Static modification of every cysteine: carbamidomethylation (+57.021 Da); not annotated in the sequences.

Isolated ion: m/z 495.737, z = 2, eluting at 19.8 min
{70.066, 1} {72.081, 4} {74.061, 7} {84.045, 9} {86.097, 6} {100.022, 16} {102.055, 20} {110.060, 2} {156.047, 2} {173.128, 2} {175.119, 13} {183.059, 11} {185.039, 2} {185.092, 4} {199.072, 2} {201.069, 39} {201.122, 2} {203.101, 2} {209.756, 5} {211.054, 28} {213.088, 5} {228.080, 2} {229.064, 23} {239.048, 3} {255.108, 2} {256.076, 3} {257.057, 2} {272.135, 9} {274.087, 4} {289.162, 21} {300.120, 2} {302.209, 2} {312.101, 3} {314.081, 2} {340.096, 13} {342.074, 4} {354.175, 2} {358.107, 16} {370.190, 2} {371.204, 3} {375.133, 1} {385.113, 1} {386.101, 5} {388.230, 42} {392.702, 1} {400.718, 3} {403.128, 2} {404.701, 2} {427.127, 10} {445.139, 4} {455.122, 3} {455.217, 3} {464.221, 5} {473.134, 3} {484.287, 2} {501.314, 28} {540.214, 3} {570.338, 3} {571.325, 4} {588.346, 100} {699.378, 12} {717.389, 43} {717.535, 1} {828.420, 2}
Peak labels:
m/z 175.119: y_1 +R
m/z 588.346: y_5
m/z 84.045: b_1 +(+26.02)-G
m/z 199.072: b_2 +D
m/z 403.128: b_4 +M(+15.99)G
m/z 272.135: y_2-H2O
m/z 570.338: y_5-H2O
m/z 571.325: y_5-NH3
m/z 385.113: b_4-H2O
m/z 375.133: a_4
m/z 86.097: immonium L/I
Peptide candidates:
1. (+26.02)-GDM(+15.99)GIKGDR | leaning
Measured neutral mass: 989.459 Da

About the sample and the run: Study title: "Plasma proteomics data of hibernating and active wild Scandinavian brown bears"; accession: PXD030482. The material is from Ursus arctos arctos. Sample conditions: material: blood plasma (EDTA); extract: 50K MWCO filter permeate. The enzyme used for digestion was trypsin. Precursors were fragmented using HCD; instrument: Q Exactive HF.